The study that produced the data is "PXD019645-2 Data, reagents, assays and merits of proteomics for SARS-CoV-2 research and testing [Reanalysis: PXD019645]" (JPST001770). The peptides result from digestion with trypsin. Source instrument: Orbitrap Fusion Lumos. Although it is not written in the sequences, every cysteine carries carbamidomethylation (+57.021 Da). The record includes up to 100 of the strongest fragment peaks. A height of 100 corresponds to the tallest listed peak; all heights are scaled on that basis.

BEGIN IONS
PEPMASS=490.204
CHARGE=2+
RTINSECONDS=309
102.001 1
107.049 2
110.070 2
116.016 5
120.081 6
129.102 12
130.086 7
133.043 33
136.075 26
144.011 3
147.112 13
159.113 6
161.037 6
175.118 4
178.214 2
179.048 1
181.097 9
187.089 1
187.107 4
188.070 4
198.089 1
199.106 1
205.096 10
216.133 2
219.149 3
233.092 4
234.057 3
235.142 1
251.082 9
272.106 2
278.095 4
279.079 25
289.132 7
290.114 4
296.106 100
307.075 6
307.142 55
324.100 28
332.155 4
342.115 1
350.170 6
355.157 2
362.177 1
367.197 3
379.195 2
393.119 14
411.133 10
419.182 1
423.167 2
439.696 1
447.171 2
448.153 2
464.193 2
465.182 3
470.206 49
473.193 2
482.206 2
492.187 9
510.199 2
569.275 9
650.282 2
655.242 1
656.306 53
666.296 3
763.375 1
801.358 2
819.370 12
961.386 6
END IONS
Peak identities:
147.11 → y1
307.14 → y2
470.21 → y3
569.28 → y4
656.31 → y5
819.37 → y6
324.10 → b2
411.13 → b3
510.20 → b4
129.10 → y1-H2O
130.09 → y1-NH3
289.13 → y2-H2O
290.11 → y2-NH3
801.36 → y6-H2O
393.12 → b3-H2O
492.19 → b4-H2O
133.04 → a1
296.11 → a2
482.21 → a4
159.11 → SV-CO internal
187.11 → SV internal
350.17 → YSV internal
423.17 → VYC internal
136.08 → immonium Y
Suggested sequence: CYSVYCK
ID confidence: almost certain
Could also be: -
Modified residues: only the fixed ones
Elemental formula: C42H62N10O13S2
Share of listed intensity explained: 75%
Bond coverage: 6 of 6
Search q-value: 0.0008
Residues whose order the peaks leave open: none